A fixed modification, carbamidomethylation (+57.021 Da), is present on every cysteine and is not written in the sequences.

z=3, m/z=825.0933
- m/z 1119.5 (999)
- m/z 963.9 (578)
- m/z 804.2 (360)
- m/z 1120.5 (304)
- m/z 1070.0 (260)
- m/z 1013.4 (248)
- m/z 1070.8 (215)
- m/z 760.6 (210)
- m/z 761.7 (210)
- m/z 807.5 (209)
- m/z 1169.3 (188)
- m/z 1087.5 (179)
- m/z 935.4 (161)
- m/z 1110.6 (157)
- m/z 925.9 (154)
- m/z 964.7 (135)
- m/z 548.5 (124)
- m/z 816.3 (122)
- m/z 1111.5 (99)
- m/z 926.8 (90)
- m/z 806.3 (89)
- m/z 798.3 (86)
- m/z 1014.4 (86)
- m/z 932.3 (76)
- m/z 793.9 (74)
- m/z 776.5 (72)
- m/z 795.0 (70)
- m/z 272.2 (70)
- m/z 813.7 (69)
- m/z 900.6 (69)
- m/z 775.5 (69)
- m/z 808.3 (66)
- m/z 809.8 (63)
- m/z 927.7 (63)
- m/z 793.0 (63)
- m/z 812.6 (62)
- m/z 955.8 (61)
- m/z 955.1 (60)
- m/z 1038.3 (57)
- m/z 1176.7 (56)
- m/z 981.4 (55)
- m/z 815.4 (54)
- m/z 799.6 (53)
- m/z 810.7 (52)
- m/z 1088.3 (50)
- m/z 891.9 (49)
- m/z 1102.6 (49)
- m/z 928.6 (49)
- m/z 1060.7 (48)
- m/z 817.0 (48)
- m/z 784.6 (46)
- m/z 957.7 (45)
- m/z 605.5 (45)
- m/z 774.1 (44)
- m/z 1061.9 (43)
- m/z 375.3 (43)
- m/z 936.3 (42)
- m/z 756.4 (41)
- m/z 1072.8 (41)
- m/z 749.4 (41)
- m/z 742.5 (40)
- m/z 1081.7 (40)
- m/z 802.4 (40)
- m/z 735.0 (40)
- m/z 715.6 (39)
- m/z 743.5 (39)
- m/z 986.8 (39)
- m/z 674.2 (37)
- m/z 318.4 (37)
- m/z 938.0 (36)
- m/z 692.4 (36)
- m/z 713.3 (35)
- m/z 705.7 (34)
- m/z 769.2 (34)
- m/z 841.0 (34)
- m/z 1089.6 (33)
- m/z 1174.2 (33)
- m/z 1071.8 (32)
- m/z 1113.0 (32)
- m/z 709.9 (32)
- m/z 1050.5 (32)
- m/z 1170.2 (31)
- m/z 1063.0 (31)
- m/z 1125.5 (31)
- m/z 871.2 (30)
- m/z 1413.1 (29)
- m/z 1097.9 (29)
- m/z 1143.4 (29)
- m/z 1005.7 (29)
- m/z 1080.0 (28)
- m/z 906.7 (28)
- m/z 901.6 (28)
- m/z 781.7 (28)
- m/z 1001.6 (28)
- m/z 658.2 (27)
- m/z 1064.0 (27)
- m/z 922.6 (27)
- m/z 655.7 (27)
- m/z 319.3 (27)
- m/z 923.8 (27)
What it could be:
1. HVVLVGSM[Oxidation]GGTNENHPLNLLGNGK: 99%
Modified residues: oxidation on M8; Calculated mass: 2472.2543 Da; Error: +1.5 ppm; Explained intensity: 30%; Bond coverage: 7 of 23; Order taken from the database: H1-V2, V3-L4, G6-S7, M8-G10, T11-E13, N14-L20, G21-K24
Ions assigned:
375.3 y4
1176.7 y11
760.6 y14²⁺
963.9 y19²⁺
1013.4 y20²⁺
1119.5 y22²⁺
548.5 b5
692.4 b7
925.9 y18-H2O²⁺ or y9
935.4 y18²⁺ or b10-H2O

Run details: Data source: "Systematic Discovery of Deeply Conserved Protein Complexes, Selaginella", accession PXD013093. The material is from Selaginella moellendorffii. Sample details: run type: fraction series; material: green tissue; extract: native protein extract, size exclusion chromatography; fraction: SEC fraction 30. Protease used: trypsin. Tandem mass spectra were obtained on Orbitrap Fusion Lumos. Fragment m/z values are accurate only to about 0.5.